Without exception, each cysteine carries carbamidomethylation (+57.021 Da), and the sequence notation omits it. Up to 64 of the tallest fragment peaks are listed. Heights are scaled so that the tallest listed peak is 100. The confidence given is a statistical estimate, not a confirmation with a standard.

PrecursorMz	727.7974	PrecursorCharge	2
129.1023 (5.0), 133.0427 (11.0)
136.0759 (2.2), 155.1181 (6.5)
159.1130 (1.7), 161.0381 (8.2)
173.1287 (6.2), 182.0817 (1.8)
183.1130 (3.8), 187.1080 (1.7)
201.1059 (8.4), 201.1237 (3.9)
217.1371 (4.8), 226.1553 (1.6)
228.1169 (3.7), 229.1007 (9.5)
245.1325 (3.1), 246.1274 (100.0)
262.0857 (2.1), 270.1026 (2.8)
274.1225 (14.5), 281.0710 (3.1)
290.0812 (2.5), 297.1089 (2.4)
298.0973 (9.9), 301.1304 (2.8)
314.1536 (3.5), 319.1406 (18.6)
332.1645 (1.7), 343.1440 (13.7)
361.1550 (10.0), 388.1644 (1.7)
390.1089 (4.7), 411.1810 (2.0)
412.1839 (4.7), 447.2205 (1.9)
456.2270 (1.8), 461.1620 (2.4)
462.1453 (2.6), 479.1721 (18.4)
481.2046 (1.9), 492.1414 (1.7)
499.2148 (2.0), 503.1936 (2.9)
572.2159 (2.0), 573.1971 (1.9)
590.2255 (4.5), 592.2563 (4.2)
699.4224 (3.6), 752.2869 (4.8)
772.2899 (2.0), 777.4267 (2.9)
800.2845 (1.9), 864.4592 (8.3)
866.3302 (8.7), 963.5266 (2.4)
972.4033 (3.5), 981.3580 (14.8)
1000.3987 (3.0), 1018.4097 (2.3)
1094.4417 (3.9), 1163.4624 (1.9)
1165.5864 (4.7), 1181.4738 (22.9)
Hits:
* CISIDNCICHY: 99%
Calculated monoisotopic mass: 1453.5788 Da
Precursor error: +1.0 ppm
Matched intensity: 70%
Bond coverage: 9 of 10
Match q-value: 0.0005
Protein match: Peptidase M24 domain-containing protein (CELE_W08E12.7, Q9N5B3)
Residues: 90-100
Protein's organism: Caenorhabditis elegans
Measured neutral mass: 1453.580 Da
Termini: one end was not made by the enzyme
Peak assignments: 246.1274 [a2], 1181.4738 [y9], 319.1406 [y2], 479.1721 [y3], 981.3580 [y7], 274.1225 [b2], 343.1440 [b3-H2O], 133.0427 [a1], 361.1550 [b3], 298.0973 [CH internal], 866.3302 [y6], 173.1287 [IS-CO internal], 752.2869 [y5], 390.1089 [DNC internal], 592.2563 [y4], 201.1237 [IS internal], 1094.4417 [y8], 183.1130 [IS-H2O internal], 503.1936 [IDNC internal], 270.1026 [CH-CO internal], 301.1304 [y2-H2O], 461.1620 [y3-H2O], 136.0759 [Imm-Y], 411.1810 [ICH internal], 1163.4624 [y9-H2O], 456.2270 [b4-H2O], 182.0817 [y1], 388.1644 [NCI internal]

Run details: Sample source (organism): Caenorhabditis elegans. Protease used: chymotrypsin.